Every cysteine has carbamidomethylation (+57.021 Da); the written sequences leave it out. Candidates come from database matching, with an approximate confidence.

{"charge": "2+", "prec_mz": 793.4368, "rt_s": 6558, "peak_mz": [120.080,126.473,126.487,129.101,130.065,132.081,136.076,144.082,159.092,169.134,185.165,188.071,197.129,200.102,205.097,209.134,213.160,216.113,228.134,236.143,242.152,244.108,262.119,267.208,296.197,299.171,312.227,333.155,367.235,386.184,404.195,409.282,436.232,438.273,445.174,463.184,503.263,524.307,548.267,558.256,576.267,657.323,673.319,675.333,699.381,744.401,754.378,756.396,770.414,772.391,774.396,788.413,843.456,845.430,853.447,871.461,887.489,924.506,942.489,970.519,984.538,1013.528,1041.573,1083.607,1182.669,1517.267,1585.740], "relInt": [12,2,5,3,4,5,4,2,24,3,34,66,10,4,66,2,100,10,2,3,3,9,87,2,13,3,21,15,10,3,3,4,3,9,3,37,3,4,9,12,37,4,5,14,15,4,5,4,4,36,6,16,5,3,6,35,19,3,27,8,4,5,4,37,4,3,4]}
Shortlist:
1. VLVPSYDLPVVAAGW: 99%
Modifications: none; Chemical formula: C77H116N16O20; Monoisotopic mass: 1584.8552 Da; Matched intensity: 64%; Backbone bonds with an ion: 11 of 14; Protein match: Pyrroloquinoline quinone-dependent pyranose dehydrogenase beta-propeller domain-containing protein (SMACR_09305, A0A8S8ZWW0); Cleavage: one end was not made by the enzyme; Residues whose order the peaks leave open: V1-L2, S5-D7
Fragment assignments:
* 136.076 = immonium Y
* 159.092 = immonium W
* 169.134 = int. VP-CO
* 185.165 = a2
* 197.129 = int. VP
* 200.102 = int. AAG
* 205.097 = y1
* 213.160 = b2
* 244.108 = y2-H2O
* 262.119 = y2
* 296.197 = int. PVV
* 299.171 = int. VAAG
* 312.227 = b3
* 333.155 = y3
* 367.235 = int. PVVA
* 386.184 = y4-H2O
* 404.195 = y4
* 409.282 = b4
* 438.273 = int. PVVAA
* 463.184 = int. PSYD
* 503.263 = y5
* 576.267 = int. PSYDL
* 673.319 = int. PSYDLP
* 699.381 = y7
* 756.396 = b7-H2O
* 774.396 = b7
* 887.489 = b8
* 984.538 = b9
* 1083.607 = b10
* 1182.669 = b11

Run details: The biological material was derived from Sordaria macrospora. Proteins were proteolysed with trypsin.